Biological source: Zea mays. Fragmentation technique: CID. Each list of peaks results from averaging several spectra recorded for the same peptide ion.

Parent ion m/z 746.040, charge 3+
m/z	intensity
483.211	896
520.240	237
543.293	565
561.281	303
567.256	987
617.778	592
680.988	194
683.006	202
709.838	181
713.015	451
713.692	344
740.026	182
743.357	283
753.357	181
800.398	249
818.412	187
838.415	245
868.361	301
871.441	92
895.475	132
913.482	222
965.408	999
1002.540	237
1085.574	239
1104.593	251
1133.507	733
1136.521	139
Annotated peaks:
y6 520.240
y10 868.361
y11 +P 965.408
y11^2 483.211
y13 +PA 1133.507
y13^2 567.256
y14^2 +T 617.778
y16^2 +LA 709.838
y17^2 +S 753.357
y19^2 +VA 838.415
b6 561.281
b9 +VAS 818.412
b11 +LA 1002.540
b9-18 800.398
b10-18 913.482
b12-18 1085.574
parent-18^3 740.026
Possible identities:
- ATTSSIVASLATPAPSSSSGSGSGR (0.90)
Molecular formula: C90H154N28O38
Theoretical neutral mass: 2235.0979 Da
Order not shown by the fragments: A1-I6, V7-A8, L10-A11, P13-A14, G20-R25